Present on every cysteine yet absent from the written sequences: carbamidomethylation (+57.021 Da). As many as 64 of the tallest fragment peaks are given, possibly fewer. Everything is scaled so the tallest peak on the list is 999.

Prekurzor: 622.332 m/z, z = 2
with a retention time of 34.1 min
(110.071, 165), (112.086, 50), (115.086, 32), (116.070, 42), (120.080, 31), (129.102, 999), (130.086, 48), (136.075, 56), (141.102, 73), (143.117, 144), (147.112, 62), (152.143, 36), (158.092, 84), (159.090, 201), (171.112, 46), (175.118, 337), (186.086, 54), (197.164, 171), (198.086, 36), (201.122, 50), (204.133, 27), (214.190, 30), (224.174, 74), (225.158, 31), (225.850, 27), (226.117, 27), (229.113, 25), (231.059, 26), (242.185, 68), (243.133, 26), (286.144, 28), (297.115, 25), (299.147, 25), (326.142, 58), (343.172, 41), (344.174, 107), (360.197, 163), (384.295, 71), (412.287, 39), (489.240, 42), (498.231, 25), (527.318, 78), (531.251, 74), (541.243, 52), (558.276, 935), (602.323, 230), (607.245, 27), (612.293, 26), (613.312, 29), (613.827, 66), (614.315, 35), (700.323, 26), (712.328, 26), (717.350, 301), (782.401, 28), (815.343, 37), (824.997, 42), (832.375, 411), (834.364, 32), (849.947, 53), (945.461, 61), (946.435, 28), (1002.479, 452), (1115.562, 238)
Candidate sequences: {"KLGIN(+0.98)DIEGQR": "99%"}
Calculated mass: 1242.6568 Da
Backbone bonds with an ion: 9 of 10
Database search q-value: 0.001
Protein match: AT-rich interactive domain-containing protein 2 (ARID2, Q68CP9)
Protein positions: 275-285
Species: Homo sapiens
Precursor neutral mass: 1242.649 Da
Residues the ladder does not order: G9-Q10
Annotated peaks:
- y9, 1002.479
- y7, 832.375
- y1, 175.118
- y6, 717.350
- y10, 1115.562
- y5, 602.323
- y3, 360.197
- internal-LG-CO, 143.117
- y1-NH3, 158.092
- b5, 527.318
- b2-H2O, 224.174
- a4, 384.295
- b2, 242.185
- y8, 945.461
- internal-GQ, 186.086
- immonium R-NH3, 112.086
- internal-LG, 171.112
- y4, 489.240
- y3-NH3, 343.172
- b4, 412.287
- y7-NH3, 815.343
- b2-NH3, 225.158
- a2, 214.190
- y6-NH3, 700.323
- internal-N(+0.98)D, 231.059
- internal-IE, 243.133

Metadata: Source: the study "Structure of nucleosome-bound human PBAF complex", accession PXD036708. The sample analysed here came from Homo sapiens. Sample conditions: strain: Expi293F; material: purified recombinant PBAF complex bound to acetylated nucleosome; treatment: DSS cross-linking with ADP-BeF3. The digestion used trypsin. Instrument used: Q Exactive. Fragmentation used: HCD.